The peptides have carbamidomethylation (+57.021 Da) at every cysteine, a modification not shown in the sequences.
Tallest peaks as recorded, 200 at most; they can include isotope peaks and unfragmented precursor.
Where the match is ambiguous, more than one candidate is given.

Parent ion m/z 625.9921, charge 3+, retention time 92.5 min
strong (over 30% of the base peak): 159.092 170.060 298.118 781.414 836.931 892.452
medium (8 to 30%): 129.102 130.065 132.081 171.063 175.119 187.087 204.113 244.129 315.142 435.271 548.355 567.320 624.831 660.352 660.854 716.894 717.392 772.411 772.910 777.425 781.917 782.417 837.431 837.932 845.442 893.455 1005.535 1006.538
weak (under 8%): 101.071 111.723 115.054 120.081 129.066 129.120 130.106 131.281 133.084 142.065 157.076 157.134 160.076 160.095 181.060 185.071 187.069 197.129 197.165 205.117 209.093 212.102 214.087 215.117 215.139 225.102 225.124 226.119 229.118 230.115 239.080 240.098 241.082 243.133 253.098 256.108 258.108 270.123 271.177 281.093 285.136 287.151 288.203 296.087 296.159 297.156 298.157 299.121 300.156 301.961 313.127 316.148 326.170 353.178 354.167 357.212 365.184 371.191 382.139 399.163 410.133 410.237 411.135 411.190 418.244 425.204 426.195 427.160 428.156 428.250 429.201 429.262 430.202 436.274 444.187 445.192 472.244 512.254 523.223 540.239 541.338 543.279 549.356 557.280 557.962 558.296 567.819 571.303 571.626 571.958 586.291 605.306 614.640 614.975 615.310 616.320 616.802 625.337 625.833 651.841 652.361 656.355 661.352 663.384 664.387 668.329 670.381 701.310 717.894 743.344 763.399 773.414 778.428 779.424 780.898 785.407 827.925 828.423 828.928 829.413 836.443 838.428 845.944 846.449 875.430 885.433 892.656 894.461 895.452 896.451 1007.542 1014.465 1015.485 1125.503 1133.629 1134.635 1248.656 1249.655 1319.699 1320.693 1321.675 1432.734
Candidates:
1. WQEIADKIDNDLFIR | high, 99%
Modified residues: none | Molecular formula: C85H130N22O26 | Theoretical neutral mass: 1874.9527 Da | Mass error: +1.0 ppm | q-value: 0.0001 | Measured neutral mass: 1874.954 Da | Residues whose order the peaks leave open: none
Interpreted peaks: y1 (175.12); y2 (288.20); y3 (435.27); y4 (548.36); y5 (663.38); y6 (777.43); y7 (892.45); y8 (1005.54); y9 (1133.63); y9^2+ (567.32); y10 (1248.66); y11 (1319.70); y11^2+ (660.35); y12^2+ (716.89); y13^2+ (781.41); y14^2+ (845.44); b2 (315.14); b3 (444.19); y2-NH3 (271.18); y3-NH3 (418.24); y7-NH3 (875.43); y11-NH3^2+ (651.84); y13-H2O^2+ (772.41); y14-H2O^2+ (836.44); y14-NH3^2+ (836.93); b2-NH3 (298.12); b3-NH3 (427.16); b4-NH3 (540.24); a2 (287.15); internal AD (187.07); internal EI-CO (215.14); internal EI-H2O (225.12); internal ID (229.12); internal QE-CO (230.12); internal QE-H2O (240.10); internal EI (243.13); internal DK (244.13); internal QE (258.11); internal IAD (300.16); internal DKI (357.21); internal QEI (371.19); internal IADK (428.25); internal EIAD (429.20); Imm-Q (101.07); Imm-F (120.08); Imm-W (159.09); Imm-W iso1 (160.10); b2-NH3 iso1 (299.12); b2 iso1 (316.15); internal EIAD iso1 (430.20); y3 iso1 (436.27); b3 iso1 (445.19); y4 iso1 (549.36); y9^2+ iso1 (567.82); y11^2+ iso1 (660.85); y11^2+ iso2 (661.35); y5 iso1 (664.39); y12^2+ iso1 (717.39); y12^2+ iso2 (717.89); y13-H2O^2+ iso1 (772.91); y13-H2O^2+ iso2 (773.41); y6 iso1 (778.43); y6 iso2 (779.42); y13^2+ iso1 (781.92); y13^2+ iso2 (782.42); y14-NH3^2+ iso1 (837.43); y14-NH3^2+ iso2 (837.93); y14-NH3^2+ iso3 (838.43); y14^2+ iso1 (845.94); y14^2+ iso2 (846.45); y7 iso1 (893.46); y7 iso2 (894.46); y8 iso1 (1006.54); y8 iso2 (1007.54); y9 iso1 (1134.64); y10 iso1 (1249.66); y11 iso1 (1320.69)

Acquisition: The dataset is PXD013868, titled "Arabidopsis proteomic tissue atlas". The analysed material came from Arabidopsis thaliana. Tissues homogenized, trypsin digested; full proteome fractionated by hydrophilic strong anion exchange (24 fractions), phosphopeptides IMAC-enriched and basic RP fractionated; native SEC (Superose 6, 80 fractions); DDA on Q Exactive HF. Conditions of this sample: strain: Columbia-0; genotype: wild type. The digest was prepared with trypsin. MS2 spectra: HCD, acquired on Q Exactive HF.